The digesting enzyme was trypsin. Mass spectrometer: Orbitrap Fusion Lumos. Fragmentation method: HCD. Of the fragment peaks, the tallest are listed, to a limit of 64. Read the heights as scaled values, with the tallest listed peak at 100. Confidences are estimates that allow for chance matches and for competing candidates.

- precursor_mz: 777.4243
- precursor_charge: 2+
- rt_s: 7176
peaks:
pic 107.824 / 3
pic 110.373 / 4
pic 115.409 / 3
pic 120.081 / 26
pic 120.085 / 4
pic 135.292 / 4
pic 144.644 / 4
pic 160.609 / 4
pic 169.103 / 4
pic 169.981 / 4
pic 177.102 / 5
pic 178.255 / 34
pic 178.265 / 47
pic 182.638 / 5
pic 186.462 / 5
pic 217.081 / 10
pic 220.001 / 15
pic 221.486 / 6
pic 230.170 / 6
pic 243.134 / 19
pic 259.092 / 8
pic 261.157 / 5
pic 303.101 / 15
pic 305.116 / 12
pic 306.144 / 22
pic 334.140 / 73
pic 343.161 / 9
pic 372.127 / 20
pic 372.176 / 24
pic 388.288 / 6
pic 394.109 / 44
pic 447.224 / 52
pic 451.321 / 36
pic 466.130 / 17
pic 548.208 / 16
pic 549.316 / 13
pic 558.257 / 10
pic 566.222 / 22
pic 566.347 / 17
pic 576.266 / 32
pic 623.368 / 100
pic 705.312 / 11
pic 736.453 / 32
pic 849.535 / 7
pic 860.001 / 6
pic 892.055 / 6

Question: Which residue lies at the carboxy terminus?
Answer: It is lysine (K).

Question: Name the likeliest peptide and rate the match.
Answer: [Acetyl]-SGFLEELLGDK[TMTpro] (prob. 0.99)

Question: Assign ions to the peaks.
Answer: y1 at 451.32, y2 at 566.35, y3 at 623.37, y4 at 736.45, y5 at 849.54, b3 at 334.14, b4 at 447.22, b5 at 576.27, b6 at 705.31, y2-NH3 at 549.32, b5-H2O at 558.26, a3 at 306.14, int. LE at 243.13, int. EE at 259.09, int. LEE at 372.18, immonium F at 120.08

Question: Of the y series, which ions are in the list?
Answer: y1, y2, y3, y4 and y5.

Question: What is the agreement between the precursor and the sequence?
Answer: We calculate m/z 777.4227, so the error is +2.0 ppm.

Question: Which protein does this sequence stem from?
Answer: Nucleoredoxin (Nxn, P97346), residues 2 to 12.

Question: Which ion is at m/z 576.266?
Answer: That peak, m/z 576.266, is b5: the first 5 residues (SGFLE), charge 1+.